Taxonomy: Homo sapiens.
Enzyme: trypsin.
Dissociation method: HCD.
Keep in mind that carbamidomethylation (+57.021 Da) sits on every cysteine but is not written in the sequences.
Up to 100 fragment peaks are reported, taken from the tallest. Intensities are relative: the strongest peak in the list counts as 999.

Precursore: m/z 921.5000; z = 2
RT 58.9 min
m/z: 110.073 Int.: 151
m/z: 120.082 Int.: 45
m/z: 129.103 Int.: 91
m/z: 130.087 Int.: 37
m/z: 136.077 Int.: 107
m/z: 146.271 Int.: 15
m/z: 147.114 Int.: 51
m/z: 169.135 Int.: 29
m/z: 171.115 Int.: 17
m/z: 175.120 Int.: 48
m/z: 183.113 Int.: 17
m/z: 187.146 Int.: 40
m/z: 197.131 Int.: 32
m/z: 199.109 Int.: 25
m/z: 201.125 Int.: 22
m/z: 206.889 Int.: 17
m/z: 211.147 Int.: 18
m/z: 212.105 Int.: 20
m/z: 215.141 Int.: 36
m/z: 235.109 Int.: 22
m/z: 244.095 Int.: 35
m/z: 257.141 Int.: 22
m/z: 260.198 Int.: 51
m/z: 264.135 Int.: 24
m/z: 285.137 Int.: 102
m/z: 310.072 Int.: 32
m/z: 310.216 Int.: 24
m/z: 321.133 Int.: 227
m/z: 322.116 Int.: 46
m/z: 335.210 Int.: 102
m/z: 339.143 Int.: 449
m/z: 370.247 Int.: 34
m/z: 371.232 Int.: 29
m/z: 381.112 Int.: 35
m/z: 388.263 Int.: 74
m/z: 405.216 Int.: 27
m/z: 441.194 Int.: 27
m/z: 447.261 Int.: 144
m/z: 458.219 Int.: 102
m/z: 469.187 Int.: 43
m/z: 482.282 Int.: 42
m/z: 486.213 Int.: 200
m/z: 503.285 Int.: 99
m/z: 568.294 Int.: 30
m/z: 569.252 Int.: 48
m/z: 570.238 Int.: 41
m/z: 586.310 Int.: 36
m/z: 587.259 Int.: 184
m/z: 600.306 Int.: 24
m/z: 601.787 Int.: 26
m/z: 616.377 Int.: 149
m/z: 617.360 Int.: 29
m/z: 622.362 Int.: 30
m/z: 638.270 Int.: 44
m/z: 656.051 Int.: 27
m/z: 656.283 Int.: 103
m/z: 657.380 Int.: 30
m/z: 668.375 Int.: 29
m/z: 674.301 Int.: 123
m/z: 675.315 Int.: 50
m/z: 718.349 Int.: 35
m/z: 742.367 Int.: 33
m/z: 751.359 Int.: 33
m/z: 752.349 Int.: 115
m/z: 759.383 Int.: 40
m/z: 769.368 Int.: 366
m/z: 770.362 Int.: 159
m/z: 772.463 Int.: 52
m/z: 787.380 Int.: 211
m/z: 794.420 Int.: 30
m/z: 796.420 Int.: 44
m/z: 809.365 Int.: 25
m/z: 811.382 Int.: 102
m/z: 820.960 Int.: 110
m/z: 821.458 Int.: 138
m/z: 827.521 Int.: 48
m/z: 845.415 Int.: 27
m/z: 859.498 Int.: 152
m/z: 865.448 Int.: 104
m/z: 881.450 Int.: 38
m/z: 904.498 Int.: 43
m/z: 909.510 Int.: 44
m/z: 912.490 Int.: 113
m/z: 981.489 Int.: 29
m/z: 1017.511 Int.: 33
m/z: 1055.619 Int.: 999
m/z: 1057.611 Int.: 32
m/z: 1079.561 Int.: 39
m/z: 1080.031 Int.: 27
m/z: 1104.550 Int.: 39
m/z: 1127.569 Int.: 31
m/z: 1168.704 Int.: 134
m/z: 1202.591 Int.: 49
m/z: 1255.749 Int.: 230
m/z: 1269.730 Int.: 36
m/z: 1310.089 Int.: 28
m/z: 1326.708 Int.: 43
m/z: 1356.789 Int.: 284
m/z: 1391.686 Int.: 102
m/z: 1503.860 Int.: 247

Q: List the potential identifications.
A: SNHFTSLPVSGVLDQLK (99%)

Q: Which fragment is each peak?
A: y1 at 147.11, y2 at 260.20, y3 at 388.26, y4 at 503.29, y5 at 616.38, y7 at 772.46, y8 at 859.50, y10 at 1055.62, y11 at 1168.70, y12 at 1255.75, y13 at 1356.79, y14 at 1503.86, y15^2 at 820.96, b3 at 339.14, b4 at 486.21, b5 at 587.26, b6 at 674.30, b7 at 787.38, b11 at 1127.57, y1-H2O at 129.10, y1-NH3 at 130.09, y3-H2O at 370.25, y3-NH3 at 371.23, b3-H2O at 321.13, b3-NH3 at 322.12, b4-NH3 at 469.19, b5-H2O at 569.25, b5-NH3 at 570.24, b6-H2O at 656.28, b7-H2O at 769.37, b7-NH3 at 770.36, a4 at 458.22, a7 at 759.38, p-H2O^2 at 912.49, PV-CO internal at 169.14, SL-H2O internal at 183.11, PV internal at 197.13, SL internal at 201.13, LP internal at 211.15, DQ internal at 244.10, HF-CO internal at 257.14, HF internal at 285.14, LPV internal at 310.22, Imm-H at 110.07, Imm-F at 120.08, y15^2 13C at 821.46

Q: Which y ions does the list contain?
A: y1, y2, y3, y4, y5, y7, y8, y10, y11, y12, y13, y14 and y15.

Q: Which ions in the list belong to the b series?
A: b3, b4, b5, b6, b7 and b11.

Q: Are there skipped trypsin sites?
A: Count: 0.